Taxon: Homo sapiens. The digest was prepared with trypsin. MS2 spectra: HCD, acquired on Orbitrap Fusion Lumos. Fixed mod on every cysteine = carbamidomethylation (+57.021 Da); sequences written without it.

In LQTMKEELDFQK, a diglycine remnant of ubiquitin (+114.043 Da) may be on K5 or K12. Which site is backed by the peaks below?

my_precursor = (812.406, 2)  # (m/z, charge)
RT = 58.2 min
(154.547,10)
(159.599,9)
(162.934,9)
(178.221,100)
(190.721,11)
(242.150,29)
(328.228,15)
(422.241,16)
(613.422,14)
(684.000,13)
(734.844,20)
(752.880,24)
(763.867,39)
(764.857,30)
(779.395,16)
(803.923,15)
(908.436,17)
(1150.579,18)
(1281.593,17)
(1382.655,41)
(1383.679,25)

Supporting ion data: y3 at 422.241, y6 at 779.395 and y7 at 908.436. Fit: K5, not K12. The location is K5: LQTMK[+114.0429]EELDFQK.

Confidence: 99%
Matched peaks: 242.15 = b2, 422.24 = y3, 779.40 = y6, 908.44 = y7, 1150.58 = y8, 1382.66 = y10